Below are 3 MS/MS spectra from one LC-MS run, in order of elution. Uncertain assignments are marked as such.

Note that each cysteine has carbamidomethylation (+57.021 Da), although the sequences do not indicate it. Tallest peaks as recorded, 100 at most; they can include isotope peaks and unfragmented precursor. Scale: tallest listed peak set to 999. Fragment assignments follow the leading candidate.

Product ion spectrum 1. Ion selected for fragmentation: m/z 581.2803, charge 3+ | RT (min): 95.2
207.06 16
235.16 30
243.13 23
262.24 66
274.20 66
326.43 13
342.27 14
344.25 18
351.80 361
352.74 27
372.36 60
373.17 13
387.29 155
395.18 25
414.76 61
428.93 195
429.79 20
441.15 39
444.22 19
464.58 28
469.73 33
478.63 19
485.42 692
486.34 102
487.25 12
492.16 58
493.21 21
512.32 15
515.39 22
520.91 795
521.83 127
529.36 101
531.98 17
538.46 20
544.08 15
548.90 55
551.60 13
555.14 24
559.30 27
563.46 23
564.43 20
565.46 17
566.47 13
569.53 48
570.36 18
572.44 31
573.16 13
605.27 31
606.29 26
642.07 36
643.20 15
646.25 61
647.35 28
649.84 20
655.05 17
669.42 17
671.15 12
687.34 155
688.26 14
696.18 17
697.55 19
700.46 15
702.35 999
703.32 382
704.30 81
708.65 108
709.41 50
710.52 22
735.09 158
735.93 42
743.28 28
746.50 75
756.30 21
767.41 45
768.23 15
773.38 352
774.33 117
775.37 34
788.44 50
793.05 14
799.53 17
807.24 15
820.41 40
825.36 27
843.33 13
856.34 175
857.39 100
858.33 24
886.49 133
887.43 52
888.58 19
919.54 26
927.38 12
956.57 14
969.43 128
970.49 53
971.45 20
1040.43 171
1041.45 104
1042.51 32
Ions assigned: 262.24 y2+, 492.16 y4+, 605.27 y5+, 702.35 y6+, 351.80 y6++, 773.38 y7+, 387.29 y7++, 886.49 y8+, 548.90 y10++, 735.09 y13++, 274.20 b2+, 646.25 b5+, 743.28 b6+, 856.34 b7+, 428.93 b7++, 969.43 b8+, 485.42 b8++, 1040.43 b9+, 520.91 b9++, 493.21 y4+ M+1, 647.35 b5+ M+1, 703.32 y6+ M+1, 774.33 y7+ M+1, 857.39 b7+ M+1, 887.43 y8+ M+1, 970.49 b8+ M+1, 1041.45 b9+ M+1
Best hit: LCPDCPLLAPLN[Deamidated]DSR (98%)
Calculated mass: 1740.8175 Da
Error: +0.9 ppm
Share of listed intensity explained: 71%
Protein: Alpha-2-HS-glycoprotein (AHSG, P12763)
Measured neutral mass: 1740.819 Da

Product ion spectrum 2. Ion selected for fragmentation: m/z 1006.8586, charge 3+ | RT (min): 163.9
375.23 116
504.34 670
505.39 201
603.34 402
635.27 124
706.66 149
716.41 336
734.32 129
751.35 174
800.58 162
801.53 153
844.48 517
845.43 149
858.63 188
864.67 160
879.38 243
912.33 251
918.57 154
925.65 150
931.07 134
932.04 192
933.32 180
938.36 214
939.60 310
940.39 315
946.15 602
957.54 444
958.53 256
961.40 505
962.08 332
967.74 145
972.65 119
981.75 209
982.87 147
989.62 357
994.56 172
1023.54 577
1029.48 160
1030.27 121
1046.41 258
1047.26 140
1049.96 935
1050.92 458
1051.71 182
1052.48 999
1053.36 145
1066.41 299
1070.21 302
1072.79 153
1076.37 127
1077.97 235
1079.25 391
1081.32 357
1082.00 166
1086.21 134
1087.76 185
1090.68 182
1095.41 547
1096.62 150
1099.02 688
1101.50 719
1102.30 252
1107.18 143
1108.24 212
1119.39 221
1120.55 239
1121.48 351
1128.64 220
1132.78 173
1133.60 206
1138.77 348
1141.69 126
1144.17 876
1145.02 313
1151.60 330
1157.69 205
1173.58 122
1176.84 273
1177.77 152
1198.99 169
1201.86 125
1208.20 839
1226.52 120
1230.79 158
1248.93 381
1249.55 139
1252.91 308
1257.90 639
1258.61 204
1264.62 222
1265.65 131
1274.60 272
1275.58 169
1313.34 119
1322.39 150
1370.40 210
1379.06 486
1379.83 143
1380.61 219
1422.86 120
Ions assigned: 375.23 y3+, 504.34 y4+, 603.34 y5+, 716.41 y6+, 844.48 y7+, 957.54 y8+, 1120.55 y9+, 1264.62 y11+, 1107.18 y20++, 635.27 b6+, 918.57 b9+, 989.62 b10+, 1090.68 b11+, 1087.76 b21++, 1151.60 b22++, 1208.20 b23++, 1257.90 b24++, 1322.39 b25++, 1379.06 b26++, 1313.34 b25-H2O++, 505.39 y4+ M+1, 845.43 y7+ M+1, 958.53 y8+ M+1, 1265.65 y11+ M+1
Best hit: VVHAVEVALATFN[Deamidated]AESNGSYLQLVEISR picked at isotope +1 (60%) / VVHAVEVALATFN[Deamidated]AESN[Deamidated]GSYLQLVEISR (20%) / another sequence or form (20%)
Protein: Alpha-2-HS-glycoprotein (AHSG, P12763)
Measured neutral mass: 3017.554 Da (M+1 peak)

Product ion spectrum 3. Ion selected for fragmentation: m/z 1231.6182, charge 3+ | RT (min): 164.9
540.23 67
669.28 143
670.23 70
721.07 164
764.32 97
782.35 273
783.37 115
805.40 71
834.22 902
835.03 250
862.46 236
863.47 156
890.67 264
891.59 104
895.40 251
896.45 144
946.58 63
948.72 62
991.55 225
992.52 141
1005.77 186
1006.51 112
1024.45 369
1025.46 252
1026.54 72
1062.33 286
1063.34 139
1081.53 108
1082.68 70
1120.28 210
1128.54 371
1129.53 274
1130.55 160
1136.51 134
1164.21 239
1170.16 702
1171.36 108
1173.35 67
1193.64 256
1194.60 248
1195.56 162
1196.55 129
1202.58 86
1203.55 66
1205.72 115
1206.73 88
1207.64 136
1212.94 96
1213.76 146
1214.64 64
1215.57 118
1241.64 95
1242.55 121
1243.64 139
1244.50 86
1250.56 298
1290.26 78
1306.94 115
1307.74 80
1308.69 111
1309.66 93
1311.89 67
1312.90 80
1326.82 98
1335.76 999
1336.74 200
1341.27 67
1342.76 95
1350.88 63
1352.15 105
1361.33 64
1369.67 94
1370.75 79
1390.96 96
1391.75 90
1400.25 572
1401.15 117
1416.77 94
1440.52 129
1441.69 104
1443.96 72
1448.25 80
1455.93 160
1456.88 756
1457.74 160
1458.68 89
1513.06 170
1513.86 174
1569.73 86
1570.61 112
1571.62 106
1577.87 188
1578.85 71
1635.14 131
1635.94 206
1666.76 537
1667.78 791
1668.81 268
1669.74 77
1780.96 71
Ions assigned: 805.40 y6+, 862.46 y7+, 991.55 y8+, 1128.54 y9+, 1241.64 y10+, 1441.69 y12+, 1667.78 y14+, 1780.96 y15+, 1306.94 y22++, 1513.06 y26++, 1635.14 y28++, 540.23 b5+, 669.28 b6+, 782.35 b7+, 895.40 b8+, 1024.45 b9+, 1081.53 b10+, 1308.69 b12+, 1569.73 b14+, 1352.15 b24++, 946.58 y16-H2O++, 764.32 b7-H2O+, 1342.76 b24-H2O++, 834.22 y21+++ or y14++, 1062.33 b19++ or y18++, 670.23 b6+ M+1, 783.37 b7+ M+1, 863.47 y7+ M+1, 896.45 b8+ M+1, 992.52 y8+ M+1, 1025.46 b9+ M+1, 1082.68 b10+ M+1, 1129.53 y9+ M+1, 1309.66 b12+ M+1, 1668.81 y14+ M+1
Best hit: ADTHDEILEGLNFNLTEIPEAQ[Deamidated]IHEGFQELLR (30%) / ADTHDEILEGLNFN[Deamidated]LTEIPEAQIHEGFQELLR (15%) / ADTHDEILEGLN[Deamidated]FNLTEIPEAQIHEGFQELLR (15%) / ADTHDEILEGLNFNLTEIPEAQIHEGFQELLR picked at isotope +1 (10%) / another sequence or form (30%)
Measured neutral mass: 3691.833 Da

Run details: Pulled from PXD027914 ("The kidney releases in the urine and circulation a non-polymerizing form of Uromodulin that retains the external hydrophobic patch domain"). Organism(s): Homo sapiens. Conditions of this sample: method: Orbitrap Fusion Lumos, trypsin digest, CID. Proteins were cut into peptides with trypsin. The technique used to fragment the peptides was CID. MS2 resolution: low (0.5 m/z tolerance).